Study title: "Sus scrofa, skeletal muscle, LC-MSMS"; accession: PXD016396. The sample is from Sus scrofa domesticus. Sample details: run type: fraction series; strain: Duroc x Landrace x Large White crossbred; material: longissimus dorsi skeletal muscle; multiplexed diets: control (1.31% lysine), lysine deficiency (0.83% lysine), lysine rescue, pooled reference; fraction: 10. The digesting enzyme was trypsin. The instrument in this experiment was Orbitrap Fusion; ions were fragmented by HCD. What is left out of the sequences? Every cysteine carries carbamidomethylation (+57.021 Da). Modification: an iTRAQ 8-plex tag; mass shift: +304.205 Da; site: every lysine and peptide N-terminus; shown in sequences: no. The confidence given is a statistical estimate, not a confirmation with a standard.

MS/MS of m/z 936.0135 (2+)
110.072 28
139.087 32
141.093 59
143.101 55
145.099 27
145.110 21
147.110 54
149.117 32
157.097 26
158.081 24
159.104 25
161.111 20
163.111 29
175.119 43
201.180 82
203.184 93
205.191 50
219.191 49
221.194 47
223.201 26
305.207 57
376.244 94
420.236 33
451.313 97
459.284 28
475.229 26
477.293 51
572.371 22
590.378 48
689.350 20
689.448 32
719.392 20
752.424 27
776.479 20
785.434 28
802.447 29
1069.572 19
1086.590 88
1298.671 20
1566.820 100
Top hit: ATIVSVEDWDK, probability 99%
Modified residues: only the fixed ones
Elemental formula: C70[13C]14H135N19[15N]2O26
Theoretical neutral mass: 1870.0298 Da
Error: -9.2 ppm
Matched intensity: 26%
Bond coverage: 7 of 10
Order taken from the database: V6-D8, W9-D10
What each peak is:
y1: 451.313
b1: 376.244
b2: 477.293
b3: 590.378
b4: 689.448
b2-H2O: 459.284
y3: 752.424
b3-H2O: 572.371
b5: 776.479
y9-NH3++: 689.350